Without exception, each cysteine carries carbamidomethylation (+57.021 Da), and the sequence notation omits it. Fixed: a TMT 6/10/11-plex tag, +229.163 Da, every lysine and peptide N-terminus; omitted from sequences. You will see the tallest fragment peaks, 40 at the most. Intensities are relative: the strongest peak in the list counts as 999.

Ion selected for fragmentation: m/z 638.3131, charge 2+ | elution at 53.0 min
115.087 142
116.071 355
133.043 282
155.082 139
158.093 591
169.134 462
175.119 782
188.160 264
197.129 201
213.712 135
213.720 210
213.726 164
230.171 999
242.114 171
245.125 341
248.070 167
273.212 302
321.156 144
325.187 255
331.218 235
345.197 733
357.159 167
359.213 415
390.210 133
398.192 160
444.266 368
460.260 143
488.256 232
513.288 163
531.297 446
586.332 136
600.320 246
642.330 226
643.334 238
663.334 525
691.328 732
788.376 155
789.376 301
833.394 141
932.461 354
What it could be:
#1 EEPGPSGMSR (99%)
Elemental formula: C49[13C]4H87N14[15N]O19S; Precursor mass error: -0.9 ppm; Share of listed intensity explained: 35%
Annotated peaks:
115.087 142 ?
116.071 355 ?
133.043 282 ?
155.082 139 ?
158.093 591 y1-NH3
169.134 462 ?
175.119 782 y1
188.160 264 ?
197.129 201 ?
213.712 135 ?
213.720 210 ?
213.726 164 ?
230.171 999 cleaved tag
242.114 171 GPS internal
245.125 341 y2-NH3
248.070 167 ?
273.212 302 ?
321.156 144 ?
325.187 255 ?
331.218 235 a1
345.197 733 ?
357.159 167 ?
359.213 415 b1
390.210 133 ?
398.192 160 ?
444.266 368 ?
460.260 143 a2
488.256 232 b2
513.288 163 ?
531.297 446 ?
586.332 136 ?
600.320 246 ?
642.330 226 b4
643.334 238 ?
663.334 525 ?
691.328 732 ?
788.376 155 y8
789.376 301 ?
833.394 141 ?
932.461 354 ?

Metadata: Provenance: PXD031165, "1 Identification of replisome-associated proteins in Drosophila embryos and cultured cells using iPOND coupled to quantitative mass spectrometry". Taxon: Drosophila melanogaster. Recorded for this sample: material: whole embryos; time: 3-5 h after egg laying (post-MZT); extract: iPOND streptavidin pull-down of EdU-labelled nascent chromatin; multiplexed conditions: EdU pulse and thymidine chase replicates. The sample was digested using trypsin. Fragmentation used: HCD.